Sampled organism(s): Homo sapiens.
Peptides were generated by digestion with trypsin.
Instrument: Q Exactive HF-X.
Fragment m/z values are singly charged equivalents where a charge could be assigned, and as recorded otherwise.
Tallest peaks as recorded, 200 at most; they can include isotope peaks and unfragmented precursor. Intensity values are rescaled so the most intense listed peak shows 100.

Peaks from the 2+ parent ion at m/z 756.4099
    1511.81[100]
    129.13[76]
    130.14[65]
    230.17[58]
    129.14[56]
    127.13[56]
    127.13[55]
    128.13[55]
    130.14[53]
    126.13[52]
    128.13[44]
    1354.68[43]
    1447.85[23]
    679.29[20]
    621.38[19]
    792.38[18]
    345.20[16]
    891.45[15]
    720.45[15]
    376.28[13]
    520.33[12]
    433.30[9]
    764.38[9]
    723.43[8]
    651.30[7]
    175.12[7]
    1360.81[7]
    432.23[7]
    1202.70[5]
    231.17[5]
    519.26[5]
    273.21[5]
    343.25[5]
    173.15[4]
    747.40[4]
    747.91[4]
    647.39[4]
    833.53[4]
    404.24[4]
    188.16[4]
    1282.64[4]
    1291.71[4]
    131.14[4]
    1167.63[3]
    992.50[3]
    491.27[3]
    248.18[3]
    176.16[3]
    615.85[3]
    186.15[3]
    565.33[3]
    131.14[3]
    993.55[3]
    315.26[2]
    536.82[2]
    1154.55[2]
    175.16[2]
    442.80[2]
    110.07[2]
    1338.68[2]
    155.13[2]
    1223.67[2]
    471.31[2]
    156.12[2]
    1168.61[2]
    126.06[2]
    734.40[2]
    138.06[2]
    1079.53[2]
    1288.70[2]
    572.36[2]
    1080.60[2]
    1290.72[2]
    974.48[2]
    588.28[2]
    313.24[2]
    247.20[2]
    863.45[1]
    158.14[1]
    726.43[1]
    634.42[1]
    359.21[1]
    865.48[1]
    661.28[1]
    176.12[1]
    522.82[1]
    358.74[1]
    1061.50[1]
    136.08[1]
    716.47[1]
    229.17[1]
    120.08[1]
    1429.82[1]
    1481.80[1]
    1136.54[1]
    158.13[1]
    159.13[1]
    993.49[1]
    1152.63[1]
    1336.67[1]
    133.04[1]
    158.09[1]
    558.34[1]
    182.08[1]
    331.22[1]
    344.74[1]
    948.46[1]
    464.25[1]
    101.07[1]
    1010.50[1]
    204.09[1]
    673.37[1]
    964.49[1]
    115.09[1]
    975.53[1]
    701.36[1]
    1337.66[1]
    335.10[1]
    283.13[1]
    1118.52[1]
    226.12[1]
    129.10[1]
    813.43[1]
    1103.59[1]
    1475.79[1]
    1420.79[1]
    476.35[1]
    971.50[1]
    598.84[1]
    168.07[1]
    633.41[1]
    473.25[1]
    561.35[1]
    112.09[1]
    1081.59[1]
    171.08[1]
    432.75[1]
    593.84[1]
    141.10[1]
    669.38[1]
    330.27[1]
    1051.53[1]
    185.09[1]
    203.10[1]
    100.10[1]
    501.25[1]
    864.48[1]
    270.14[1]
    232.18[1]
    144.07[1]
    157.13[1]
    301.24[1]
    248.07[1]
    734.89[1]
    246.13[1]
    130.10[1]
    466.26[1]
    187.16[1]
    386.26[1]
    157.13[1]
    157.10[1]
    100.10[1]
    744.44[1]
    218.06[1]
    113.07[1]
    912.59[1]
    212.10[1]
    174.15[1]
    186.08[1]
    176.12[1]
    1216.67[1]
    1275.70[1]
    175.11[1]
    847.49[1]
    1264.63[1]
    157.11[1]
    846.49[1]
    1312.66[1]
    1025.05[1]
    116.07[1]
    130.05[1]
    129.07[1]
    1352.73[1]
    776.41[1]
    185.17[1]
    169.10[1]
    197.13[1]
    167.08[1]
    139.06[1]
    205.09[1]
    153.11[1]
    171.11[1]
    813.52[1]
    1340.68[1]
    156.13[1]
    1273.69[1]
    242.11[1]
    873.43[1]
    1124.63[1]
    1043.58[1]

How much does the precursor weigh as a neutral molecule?
Result 1510.805 Da; calc: (m/z − 1.00728) × 2.

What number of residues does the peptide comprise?
It has 10 residues.

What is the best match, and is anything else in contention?
(tmt)-DSSC(cam)IVTSGK(tmt), confident, 99%

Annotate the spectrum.
y1 at 376.28; y2 at 433.30; y3 at 520.33; y4 at 621.38; y5 at 720.45; y6 at 833.53; y8 at 1080.60; y9 at 1167.63; b1 at 345.20; b2 at 432.23; b3 at 519.26; b4 at 679.29; b5 at 792.38; b6 at 891.45; b7 at 992.50; b8 at 1079.53; b3-H2O at 501.25; b4-H2O at 661.28; b6-H2O at 873.43; b7-H2O at 974.48; a2 at 404.24; a3 at 491.27; a4 at 651.30; a5 at 764.38; a6 at 863.45; a8 at 1051.53; precursor-H2O 2+ at 747.40; internal SSC(cam) at 335.10; immonium C(cam) at 133.04; whole tag at 230.17; reporter at 126.13; reporter at 127.13; reporter at 127.13; reporter at 128.13; reporter at 128.13; reporter at 129.13; reporter at 129.14; reporter at 130.14; reporter at 130.14; reporter at 131.14; reporter at 131.14; whole tag isotope at 231.17; whole tag 2nd isotope at 232.18

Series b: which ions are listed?
b1, b2, b3, b4, b5, b6, b7 and b8.

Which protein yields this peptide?
Echinoderm microtubule-associated protein-like 3 (EML3, Q32P44), residues 417 to 426.

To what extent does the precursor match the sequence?
The error is -1.0 ppm relative to the theoretical m/z of 756.4106.